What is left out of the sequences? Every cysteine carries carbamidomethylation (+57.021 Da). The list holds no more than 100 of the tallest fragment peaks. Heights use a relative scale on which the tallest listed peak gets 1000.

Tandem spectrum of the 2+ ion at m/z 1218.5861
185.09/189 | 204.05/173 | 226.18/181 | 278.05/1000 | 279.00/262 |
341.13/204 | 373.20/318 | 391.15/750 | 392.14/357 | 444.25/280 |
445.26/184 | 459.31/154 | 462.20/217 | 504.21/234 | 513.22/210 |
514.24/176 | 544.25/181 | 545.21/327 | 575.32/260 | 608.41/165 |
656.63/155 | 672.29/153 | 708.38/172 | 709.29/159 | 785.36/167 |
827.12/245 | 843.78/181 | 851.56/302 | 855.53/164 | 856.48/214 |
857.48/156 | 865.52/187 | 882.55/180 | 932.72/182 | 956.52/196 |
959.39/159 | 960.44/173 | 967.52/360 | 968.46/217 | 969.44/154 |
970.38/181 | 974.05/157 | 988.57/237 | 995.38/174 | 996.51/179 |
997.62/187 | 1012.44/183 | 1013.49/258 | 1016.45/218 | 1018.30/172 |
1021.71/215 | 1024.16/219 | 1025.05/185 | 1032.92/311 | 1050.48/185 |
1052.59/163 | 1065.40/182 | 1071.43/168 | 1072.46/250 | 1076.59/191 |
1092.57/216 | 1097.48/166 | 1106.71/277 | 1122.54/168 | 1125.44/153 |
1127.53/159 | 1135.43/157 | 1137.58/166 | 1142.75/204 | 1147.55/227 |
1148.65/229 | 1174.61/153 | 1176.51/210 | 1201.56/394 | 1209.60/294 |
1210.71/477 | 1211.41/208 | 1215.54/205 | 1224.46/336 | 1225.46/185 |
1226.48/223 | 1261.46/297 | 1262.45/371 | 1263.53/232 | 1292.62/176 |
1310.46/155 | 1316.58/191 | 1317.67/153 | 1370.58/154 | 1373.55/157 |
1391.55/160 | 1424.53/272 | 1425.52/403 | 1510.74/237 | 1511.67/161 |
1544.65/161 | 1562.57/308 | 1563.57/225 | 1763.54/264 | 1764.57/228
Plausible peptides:
#1 YNLIAVSNHYGGMGGGHYTAFAK[Label:13C(6)15N(2)] (confidence 99%)
Mods: a heavy SILAC label on K23
Elemental formula: C104[13C]6H158N28[15N]2O31S
Calculated monoisotopic mass: 2435.1572 Da
Precursor mass error: +0.2 ppm
Matched intensity: 26%
Bond coverage: 13 of 22
Source protein: Ubiquitin carboxyl-terminal hydrolase 15 (USP15, Q9Y4E8)
Position in protein: 875-897
Species: Homo sapiens
Order taken from the database: Y1-N2, V6-H9, G11-M13, G15-H17, A22-K23
Annotation: 226.18: y2+, 373.20: y3+, 444.25: y4+, 545.21: y5+, 708.38: y6+, 959.39: y9+, 1016.45: y10+, 1261.46: y13+, 1424.53: y14+, 278.05: b2+, 391.15: b3+, 504.21: b4+, 575.32: b5+, 1012.44: b9+, 1032.92: b20++, 1544.65: y15-NH3+, 995.38: b9-NH3+, 1215.54: b11-NH3+, 1147.55: y11+ or a10+, 1209.60: parent-H2O++

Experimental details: The material is from Homo sapiens. Spectra were acquired on Orbitrap Fusion. Fragment tolerance: 0.5 m/z.